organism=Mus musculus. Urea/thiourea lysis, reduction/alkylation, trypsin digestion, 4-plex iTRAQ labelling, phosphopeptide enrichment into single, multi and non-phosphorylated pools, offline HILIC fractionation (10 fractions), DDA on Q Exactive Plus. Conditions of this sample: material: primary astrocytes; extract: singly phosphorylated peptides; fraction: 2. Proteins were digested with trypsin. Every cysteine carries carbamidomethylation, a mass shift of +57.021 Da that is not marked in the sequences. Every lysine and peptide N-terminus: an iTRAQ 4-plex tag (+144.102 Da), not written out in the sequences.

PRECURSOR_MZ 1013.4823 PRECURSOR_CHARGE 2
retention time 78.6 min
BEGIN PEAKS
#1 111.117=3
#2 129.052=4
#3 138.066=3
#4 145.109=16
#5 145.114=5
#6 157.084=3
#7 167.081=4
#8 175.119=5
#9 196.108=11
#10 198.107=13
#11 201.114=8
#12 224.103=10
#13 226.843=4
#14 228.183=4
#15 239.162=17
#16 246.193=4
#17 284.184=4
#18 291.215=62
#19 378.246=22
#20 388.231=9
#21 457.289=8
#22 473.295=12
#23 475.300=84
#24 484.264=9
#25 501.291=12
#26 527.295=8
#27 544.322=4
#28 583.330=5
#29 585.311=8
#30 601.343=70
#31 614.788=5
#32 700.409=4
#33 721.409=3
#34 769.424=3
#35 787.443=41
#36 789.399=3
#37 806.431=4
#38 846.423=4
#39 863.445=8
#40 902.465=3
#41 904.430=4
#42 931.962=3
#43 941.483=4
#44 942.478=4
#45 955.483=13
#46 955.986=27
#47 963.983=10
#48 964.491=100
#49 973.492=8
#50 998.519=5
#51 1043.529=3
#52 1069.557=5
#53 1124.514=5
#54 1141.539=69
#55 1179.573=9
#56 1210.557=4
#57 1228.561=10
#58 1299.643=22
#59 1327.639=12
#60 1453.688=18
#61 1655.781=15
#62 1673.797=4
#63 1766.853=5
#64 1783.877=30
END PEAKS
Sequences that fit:
1) RAETFGGYDSVGS[Phospho]PSK - almost certain
Modifications: phosphorylation on S13 | Protein match: Rho guanine nucleotide exchange factor 18 (Arhgef18, Q6P9R4) | Protein positions: 949-964 | Organism: Mus musculus | Observed mass: 2024.950 Da
Peak assignments:
291.215 y1+
378.246 y2+
475.300 y3+
501.291 b3+
806.431 b6+
863.445 b7+
1141.539 b9+
1228.561 b10+
614.788 b10++
1327.639 b11+
457.289 y3-H2O+
544.322 y4-H3PO4+
601.343 y5-H3PO4+
700.409 y6-H3PO4+
787.443 y7-H3PO4+
902.465 y8-H3PO4+
1179.573 y11-H3PO4+
484.264 b3-NH3+
585.311 b4-NH3+
789.399 b6-NH3+
846.423 b7-NH3+
1124.514 b9-NH3+
1210.557 b10-H2O+
1453.688 b13-H3PO4+
473.295 a3+
1299.643 a11+
964.491 p-H3PO4++
145.109 intact tag